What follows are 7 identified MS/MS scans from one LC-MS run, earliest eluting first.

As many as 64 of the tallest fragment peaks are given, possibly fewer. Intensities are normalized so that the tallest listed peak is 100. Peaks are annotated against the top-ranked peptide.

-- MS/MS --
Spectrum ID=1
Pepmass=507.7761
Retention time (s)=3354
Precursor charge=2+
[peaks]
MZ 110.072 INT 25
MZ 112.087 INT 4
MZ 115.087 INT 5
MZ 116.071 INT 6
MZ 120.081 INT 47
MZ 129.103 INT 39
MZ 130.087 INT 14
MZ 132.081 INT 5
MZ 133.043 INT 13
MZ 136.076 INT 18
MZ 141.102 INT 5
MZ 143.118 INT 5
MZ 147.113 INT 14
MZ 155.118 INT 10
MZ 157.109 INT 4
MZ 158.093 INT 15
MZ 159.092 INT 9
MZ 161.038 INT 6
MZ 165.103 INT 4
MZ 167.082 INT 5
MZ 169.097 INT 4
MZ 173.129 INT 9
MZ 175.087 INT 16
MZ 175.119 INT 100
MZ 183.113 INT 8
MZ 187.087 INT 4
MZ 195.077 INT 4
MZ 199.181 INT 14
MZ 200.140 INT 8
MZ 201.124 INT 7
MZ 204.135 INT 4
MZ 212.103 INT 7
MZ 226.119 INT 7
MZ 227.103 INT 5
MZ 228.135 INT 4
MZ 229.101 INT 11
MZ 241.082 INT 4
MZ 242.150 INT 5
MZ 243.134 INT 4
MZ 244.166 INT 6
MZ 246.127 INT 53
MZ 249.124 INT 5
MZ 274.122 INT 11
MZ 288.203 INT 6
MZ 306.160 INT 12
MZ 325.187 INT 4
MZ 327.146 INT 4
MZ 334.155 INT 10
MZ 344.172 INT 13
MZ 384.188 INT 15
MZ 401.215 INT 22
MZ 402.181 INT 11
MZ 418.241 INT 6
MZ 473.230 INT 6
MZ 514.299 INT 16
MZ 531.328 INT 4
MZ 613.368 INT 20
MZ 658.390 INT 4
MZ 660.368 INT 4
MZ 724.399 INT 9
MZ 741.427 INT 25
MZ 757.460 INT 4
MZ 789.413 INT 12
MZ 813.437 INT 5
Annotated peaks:
* 175.119 = y1
* 246.127 = a2
* 741.427 = y6
* 401.215 = y3
* 613.368 = y5
* 514.299 = y4
* 384.188 = y3-NH3
* 158.093 = y1-NH3
* 133.043 = a1
* 402.181 = b3
* 274.122 = b2
* 724.399 = y6-NH3
* 200.140 = internal QV-CO
* 227.103 = internal PE
* 242.150 = internal LQ
* 228.135 = internal QV
* 157.109 = y1-H2O
* 112.087 = Imm-R-NH3
Proposed peptide: C(+57.02)LQVLPER
Probability correct: 0.99

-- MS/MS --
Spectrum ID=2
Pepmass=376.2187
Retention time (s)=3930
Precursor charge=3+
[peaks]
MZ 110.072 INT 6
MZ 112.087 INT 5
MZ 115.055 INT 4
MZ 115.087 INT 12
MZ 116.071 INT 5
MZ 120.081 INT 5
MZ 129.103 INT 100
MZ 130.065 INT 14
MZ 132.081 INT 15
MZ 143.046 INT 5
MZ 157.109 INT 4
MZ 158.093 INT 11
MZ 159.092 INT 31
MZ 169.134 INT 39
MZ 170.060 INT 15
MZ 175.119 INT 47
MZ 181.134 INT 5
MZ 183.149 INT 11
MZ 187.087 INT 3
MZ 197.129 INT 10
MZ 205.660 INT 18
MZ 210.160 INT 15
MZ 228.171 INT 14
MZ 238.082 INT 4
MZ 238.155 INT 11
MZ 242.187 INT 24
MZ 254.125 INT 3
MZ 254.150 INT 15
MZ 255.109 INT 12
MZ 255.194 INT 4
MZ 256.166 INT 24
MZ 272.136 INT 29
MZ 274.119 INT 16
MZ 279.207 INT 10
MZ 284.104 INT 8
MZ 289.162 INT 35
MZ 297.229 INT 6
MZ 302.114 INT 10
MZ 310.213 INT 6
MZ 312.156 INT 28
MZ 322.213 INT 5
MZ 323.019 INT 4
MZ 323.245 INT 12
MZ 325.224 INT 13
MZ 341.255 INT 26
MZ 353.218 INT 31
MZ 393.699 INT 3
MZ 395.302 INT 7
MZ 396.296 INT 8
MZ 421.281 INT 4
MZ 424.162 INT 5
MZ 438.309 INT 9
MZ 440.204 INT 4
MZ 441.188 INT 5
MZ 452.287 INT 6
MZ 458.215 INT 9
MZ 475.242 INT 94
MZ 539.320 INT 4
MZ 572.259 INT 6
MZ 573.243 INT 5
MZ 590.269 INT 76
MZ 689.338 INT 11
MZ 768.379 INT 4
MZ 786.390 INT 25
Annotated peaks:
* 475.242 = y3
* 590.269 = y4
* 175.119 = y1
* 169.134 = internal VP-CO
* 289.162 = y2
* 159.092 = Imm-W
* 272.136 = y2-NH3
* 312.156 = internal PVD
* 341.255 = b3
* 786.390 = y6
* 242.187 = b2
* 274.119 = internal DW-CO
* 228.171 = internal KV
* 325.224 = internal KVP
* 323.245 = b3-H2O
* 689.338 = y5
* 158.093 = y1-NH3
* 197.129 = internal VP
* 302.114 = internal DW
* 458.215 = y3-NH3
* 438.309 = b4
* 572.259 = y4-H2O
* 573.243 = y4-NH3
* 112.087 = Imm-R-NH3
* 768.379 = y6-H2O
* 421.281 = b4-NH3
* 157.109 = y1-H2O
* 393.699 = y6^2+
Proposed peptide: IKVPVDWNR
Probability correct: 0.98

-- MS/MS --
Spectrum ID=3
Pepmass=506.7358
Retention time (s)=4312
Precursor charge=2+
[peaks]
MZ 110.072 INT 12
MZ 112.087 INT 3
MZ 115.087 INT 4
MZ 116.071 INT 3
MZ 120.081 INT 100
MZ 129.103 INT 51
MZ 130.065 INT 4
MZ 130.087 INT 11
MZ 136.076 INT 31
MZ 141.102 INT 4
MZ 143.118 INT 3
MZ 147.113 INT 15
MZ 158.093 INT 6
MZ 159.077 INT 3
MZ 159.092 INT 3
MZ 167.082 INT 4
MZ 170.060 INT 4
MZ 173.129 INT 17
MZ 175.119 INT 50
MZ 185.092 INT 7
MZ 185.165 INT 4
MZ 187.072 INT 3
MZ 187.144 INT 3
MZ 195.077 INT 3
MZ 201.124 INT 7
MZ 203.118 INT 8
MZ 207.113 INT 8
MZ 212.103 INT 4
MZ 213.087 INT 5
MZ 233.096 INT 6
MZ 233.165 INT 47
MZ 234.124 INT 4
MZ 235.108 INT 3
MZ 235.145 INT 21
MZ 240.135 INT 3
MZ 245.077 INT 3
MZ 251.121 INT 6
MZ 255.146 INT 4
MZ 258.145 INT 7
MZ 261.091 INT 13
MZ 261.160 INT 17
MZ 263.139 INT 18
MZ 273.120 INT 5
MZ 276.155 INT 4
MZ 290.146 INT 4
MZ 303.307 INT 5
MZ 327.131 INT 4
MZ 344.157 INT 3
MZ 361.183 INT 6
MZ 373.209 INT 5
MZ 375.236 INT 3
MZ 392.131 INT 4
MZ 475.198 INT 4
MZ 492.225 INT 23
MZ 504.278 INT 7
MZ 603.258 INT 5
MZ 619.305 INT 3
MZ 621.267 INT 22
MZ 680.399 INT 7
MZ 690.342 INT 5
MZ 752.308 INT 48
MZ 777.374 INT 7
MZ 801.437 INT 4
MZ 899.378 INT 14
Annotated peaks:
* 120.081 = Imm-F
* 175.119 = y1
* 752.308 = y6
* 233.165 = a2
* 492.225 = y4
* 621.267 = y5
* 261.160 = b2
* 899.378 = y7
* 261.091 = internal ME
* 158.093 = y1-NH3
* 361.183 = y3
* 233.096 = internal ME-CO
* 603.258 = y5-H2O
* 273.120 = y2-NH3
* 290.146 = y2
* 475.198 = y4-NH3
* 392.131 = internal MEM
* 187.072 = internal AD
* 159.077 = internal AD-CO
* 344.157 = y3-NH3
* 112.087 = Imm-R-NH3
Proposed peptide: LFMEMADR
Probability correct: 0.99

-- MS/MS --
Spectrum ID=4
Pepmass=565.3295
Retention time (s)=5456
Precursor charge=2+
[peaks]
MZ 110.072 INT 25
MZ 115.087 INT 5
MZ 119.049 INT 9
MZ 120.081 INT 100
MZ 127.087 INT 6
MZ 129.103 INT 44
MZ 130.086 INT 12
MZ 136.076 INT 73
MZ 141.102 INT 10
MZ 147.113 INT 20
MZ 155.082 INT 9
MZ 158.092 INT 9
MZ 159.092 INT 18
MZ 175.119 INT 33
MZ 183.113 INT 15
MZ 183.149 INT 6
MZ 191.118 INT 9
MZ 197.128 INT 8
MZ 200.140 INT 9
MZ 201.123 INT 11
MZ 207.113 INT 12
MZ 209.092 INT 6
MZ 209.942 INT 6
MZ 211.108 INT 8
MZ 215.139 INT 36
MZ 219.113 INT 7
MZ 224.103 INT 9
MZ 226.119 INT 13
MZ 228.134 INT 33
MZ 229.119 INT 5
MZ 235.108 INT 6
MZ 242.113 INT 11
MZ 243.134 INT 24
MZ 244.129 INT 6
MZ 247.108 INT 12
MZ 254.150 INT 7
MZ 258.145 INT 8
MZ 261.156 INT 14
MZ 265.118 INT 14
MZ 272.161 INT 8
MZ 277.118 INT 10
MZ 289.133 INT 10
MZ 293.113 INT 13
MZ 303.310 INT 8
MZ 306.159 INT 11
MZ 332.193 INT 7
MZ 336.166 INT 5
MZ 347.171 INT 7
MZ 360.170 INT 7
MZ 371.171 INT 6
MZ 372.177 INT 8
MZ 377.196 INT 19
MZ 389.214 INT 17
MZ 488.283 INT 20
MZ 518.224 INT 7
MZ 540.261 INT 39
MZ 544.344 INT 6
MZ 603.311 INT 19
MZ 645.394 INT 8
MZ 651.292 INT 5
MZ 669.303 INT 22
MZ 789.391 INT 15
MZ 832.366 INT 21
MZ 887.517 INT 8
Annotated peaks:
* 129.103 = y1-H2O
* 215.139 = a2
* 243.134 = b2
* 147.113 = y1
* 261.156 = y2
* 130.086 = y1-NH3
* 372.177 = b3
* 887.517 = y8
* 645.394 = y6
* 544.344 = y5
* 244.129 = y2-NH3
Proposed peptide: IEELTGLLNK
Probability correct: 0.90
Likely also present: LNIWDVGGQK (2+, m/z 565.31): b2 228.134, y3 332.193, y4 389.214, y5 488.283, y6 603.311, y7 789.391

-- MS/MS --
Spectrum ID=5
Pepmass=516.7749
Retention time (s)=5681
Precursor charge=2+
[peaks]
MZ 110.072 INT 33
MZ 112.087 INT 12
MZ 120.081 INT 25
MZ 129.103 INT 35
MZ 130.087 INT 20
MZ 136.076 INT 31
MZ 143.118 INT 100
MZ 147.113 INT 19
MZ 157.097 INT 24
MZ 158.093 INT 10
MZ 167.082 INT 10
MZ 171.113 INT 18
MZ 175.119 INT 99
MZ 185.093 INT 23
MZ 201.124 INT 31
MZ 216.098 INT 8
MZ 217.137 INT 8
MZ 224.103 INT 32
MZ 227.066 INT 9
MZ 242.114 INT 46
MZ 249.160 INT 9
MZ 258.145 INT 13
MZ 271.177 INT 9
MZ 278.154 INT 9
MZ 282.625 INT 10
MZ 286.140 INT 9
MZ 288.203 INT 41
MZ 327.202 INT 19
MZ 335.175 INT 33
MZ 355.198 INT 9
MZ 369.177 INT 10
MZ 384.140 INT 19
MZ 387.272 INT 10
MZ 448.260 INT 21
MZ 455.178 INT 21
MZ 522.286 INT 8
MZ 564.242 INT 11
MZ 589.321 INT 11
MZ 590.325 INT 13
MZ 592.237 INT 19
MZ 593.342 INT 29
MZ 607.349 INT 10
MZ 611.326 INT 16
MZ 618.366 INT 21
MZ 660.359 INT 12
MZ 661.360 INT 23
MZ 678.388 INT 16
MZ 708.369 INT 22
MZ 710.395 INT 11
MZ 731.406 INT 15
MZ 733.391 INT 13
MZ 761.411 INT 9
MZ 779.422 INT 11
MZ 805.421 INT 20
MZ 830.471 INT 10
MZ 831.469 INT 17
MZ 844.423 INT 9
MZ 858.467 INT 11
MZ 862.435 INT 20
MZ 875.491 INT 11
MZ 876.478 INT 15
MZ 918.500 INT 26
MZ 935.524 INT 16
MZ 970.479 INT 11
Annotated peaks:
* 143.118 = a2
* 129.103 = y1-H2O
* 335.175 = y3
* 618.366 = y6
* 448.260 = y4
* 862.435 = y8
* 130.087 = y1-NH3
* 147.113 = y1
* 171.113 = b2
* 733.391 = y7
* 278.154 = y2
* 844.423 = y8-H2O
* 286.140 = internal DGL
Proposed peptide: GLEDGLLGMK
Probability correct: 0.99

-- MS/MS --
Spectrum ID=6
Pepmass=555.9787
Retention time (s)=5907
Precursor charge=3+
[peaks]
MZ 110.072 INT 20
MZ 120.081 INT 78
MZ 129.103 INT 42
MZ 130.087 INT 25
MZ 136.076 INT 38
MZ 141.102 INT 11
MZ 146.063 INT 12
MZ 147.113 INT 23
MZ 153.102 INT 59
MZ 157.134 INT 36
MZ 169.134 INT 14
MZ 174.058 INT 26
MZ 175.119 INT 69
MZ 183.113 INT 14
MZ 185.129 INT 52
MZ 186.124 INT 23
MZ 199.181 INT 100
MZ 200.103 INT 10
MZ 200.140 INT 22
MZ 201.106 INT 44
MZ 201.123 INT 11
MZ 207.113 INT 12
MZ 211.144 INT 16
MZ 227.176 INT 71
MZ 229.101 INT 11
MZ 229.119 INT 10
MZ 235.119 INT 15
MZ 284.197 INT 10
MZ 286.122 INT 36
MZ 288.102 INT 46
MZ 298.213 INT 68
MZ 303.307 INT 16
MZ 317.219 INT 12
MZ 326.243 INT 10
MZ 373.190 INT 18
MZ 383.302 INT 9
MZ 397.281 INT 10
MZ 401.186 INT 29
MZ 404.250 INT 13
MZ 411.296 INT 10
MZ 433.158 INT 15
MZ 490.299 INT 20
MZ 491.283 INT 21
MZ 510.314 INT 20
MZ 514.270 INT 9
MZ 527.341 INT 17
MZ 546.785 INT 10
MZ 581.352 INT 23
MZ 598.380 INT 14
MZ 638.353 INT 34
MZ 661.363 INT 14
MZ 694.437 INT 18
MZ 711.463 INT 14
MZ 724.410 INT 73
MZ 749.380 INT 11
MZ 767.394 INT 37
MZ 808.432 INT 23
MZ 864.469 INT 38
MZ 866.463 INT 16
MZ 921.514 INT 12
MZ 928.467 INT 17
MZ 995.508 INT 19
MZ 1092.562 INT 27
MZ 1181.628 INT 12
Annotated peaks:
* 199.181 = a2
* 724.410 = y6
* 227.176 = b2
* 175.119 = y1
* 298.213 = b3
* 864.469 = y8-CH4SO
* 286.122 = internal PMG
* 1092.562 = y10-CH4SO
* 186.124 = y3-H2O^2+
* 110.072 = Imm-H
* 490.299 = y4
* 995.508 = y9-CH4SO
* 928.467 = y8
* 433.158 = internal PMGM(+15.99)
* 284.197 = internal ALV
* 397.281 = internal LALV
* 411.296 = b4
* 383.302 = a4
Proposed peptide: LLALVPMGM(+15.99)PHTITR
Probability correct: 0.95
Competing matches: LLALVPM(+15.99)GMPHTITR (0.05)
Likely also present: NVQAEEMVEFSSGLK (3+, m/z 556.61): y1 147.113, y3 317.219, y4 404.250, y5 491.283, y6 638.353, y7 767.394, y8 866.463

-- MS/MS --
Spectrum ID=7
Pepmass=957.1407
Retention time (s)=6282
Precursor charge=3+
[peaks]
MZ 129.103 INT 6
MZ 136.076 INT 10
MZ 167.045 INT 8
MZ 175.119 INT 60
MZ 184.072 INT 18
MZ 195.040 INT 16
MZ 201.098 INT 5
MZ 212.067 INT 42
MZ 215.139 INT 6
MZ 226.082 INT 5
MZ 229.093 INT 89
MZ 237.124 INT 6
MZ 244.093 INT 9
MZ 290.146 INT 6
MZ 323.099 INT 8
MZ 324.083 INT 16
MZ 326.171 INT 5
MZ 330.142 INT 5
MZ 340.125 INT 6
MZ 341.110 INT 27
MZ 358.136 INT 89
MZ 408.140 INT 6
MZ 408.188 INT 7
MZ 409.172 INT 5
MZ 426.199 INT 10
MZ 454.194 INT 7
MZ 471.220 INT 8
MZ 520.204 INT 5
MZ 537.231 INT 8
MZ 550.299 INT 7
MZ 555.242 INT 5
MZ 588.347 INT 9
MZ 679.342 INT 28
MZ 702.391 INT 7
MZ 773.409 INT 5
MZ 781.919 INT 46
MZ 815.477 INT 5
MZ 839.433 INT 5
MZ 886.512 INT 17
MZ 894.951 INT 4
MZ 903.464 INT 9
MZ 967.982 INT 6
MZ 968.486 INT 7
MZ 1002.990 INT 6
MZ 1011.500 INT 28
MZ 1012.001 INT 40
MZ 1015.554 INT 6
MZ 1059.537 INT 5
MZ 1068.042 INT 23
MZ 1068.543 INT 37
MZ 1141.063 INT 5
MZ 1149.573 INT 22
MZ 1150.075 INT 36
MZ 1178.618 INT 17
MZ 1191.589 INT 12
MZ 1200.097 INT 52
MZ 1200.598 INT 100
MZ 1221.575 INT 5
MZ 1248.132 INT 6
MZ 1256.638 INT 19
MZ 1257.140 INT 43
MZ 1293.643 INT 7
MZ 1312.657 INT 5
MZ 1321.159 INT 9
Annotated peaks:
* 1200.598 = y20^2+ isotope
* 229.093 = b2
* 358.136 = b3
* 175.119 = y1
* 1200.097 = y20^2+
* 781.919 = y13^2+
* 1257.140 = y21^2+ isotope
* 212.067 = b2-NH3
* 1012.001 = y17^2+ isotope
* 1068.543 = y18^2+ isotope
* 1150.075 = y19^2+ isotope
* 1011.500 = y17^2+
* 341.110 = b3-NH3
* 1068.042 = y18^2+
* 1149.573 = y19^2+
* 1256.638 = y21^2+
* 1178.618 = y10
* 886.512 = y8
* 1191.589 = y20-NH3^2+
* 136.076 = Imm-Y
* 244.093 = internal NE
* 903.464 = y15^2+
* 1321.159 = y22^2+
* 588.347 = y5
* 471.220 = b4
* 968.486 = y16^2+ isotope
* 702.391 = y6
* 1293.643 = y11
* 454.194 = b4-NH3
* 1248.132 = y21-NH3^2+
* 408.140 = internal DYE
* 340.125 = b3-H2O
* 290.146 = y2
* 967.982 = y16^2+
* 1015.554 = y9
* 1002.990 = y17-NH3^2+
* 215.139 = internal IT
* 839.433 = y14^2+
* 773.409 = y13-NH3^2+
* 555.242 = b5-NH3
* 815.477 = y7
* 226.082 = internal NE-H2O
* 201.098 = a2
* 330.142 = a3
* 1141.063 = y19-NH3^2+
* 1059.537 = y18-NH3^2+
* 1312.657 = y22-NH3^2+
* 894.951 = y15-NH3^2+
Proposed peptide: NNEITYLSEQDLRDYEALNGLKDR
Probability correct: 0.99

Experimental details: Derived from Mus musculus. Conditions of this sample: strain: C57BL/6J; material: isolated lung alveolar type 2 cells; genotype: Sftpc I73T knock-in (I73T/CreERT). The proteins were cleaved with trypsin. Instrument = Q Exactive HF; fragmentation = HCD.